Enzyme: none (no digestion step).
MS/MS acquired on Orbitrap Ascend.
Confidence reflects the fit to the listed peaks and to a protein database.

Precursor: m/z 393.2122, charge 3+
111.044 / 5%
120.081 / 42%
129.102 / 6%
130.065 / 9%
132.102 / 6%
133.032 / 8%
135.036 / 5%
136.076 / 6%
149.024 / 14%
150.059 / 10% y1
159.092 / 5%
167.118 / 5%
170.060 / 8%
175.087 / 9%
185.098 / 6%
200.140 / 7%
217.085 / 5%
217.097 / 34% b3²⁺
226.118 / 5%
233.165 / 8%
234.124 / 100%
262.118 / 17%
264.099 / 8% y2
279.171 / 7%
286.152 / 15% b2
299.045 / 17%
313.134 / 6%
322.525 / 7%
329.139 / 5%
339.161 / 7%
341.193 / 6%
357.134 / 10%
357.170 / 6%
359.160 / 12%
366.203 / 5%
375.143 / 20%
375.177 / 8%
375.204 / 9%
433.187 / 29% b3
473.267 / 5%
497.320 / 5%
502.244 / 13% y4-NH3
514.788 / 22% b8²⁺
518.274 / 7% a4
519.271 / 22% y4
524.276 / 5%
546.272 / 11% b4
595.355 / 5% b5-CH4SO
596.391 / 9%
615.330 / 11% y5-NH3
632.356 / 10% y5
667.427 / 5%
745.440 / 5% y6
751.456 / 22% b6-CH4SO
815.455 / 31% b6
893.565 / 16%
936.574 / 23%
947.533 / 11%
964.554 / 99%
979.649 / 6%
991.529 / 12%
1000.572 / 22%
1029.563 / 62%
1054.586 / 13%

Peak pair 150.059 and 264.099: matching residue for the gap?
For a gap of 114.040, the match is asparagine (N), with residue mass 114.043.

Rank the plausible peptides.
REM[Oxidation]LIRVNM
Assignment confidence: almost certain, 99%

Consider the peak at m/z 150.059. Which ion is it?
The ion observed at m/z 150.059 is y1. It represents the last residue (M), charge 1+.